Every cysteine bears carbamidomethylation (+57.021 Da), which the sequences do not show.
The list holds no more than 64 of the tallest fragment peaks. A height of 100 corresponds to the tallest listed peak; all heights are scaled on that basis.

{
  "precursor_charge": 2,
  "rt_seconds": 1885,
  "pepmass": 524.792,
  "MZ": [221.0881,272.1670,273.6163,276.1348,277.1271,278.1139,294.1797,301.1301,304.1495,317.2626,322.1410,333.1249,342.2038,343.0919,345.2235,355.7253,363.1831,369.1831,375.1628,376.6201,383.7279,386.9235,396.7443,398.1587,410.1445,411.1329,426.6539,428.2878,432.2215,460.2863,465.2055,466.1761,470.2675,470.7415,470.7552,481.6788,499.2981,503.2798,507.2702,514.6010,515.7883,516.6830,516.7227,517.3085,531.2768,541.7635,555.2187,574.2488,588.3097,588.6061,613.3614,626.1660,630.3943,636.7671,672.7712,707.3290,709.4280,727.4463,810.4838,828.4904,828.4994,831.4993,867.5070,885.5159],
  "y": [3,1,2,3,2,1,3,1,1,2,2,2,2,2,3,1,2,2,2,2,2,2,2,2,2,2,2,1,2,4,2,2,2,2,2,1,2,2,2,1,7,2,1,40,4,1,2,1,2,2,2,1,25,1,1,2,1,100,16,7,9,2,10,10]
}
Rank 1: YGTPLGTALR
Reliability: confident, 99%
Chemical formula: C47H77N13O14 | Intensity explained: 70% | Source protein: TadC-related pilus assembly protein CpaH (cpaH, A0A0H3CC31) | Location: 299-308
Labelled peaks:
221.0881: b2
322.1410: b3
460.2863: y4
499.2981: y5-H2O
515.7883: precursor-H2O 2+
517.3085: y5
613.3614: y6-NH3
630.3943: y6
709.4280: y7-H2O
727.4463: y7
810.4838: y8-H2O
828.4904: y8
867.5070: y9-H2O
885.5159: y9

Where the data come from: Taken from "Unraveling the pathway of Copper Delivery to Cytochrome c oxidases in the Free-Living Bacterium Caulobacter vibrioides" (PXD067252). Source organism: Caulobacter vibrioides NA1000. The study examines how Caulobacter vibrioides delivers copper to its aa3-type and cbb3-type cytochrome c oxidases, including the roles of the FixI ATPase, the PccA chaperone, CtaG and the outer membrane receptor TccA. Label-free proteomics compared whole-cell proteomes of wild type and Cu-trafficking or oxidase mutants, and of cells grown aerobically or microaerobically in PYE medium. Experimental condition: strain: NA1000; material: whole cells. Proteolytic enzyme: trypsin. Tandem mass spectra were obtained on timsTOF Pro.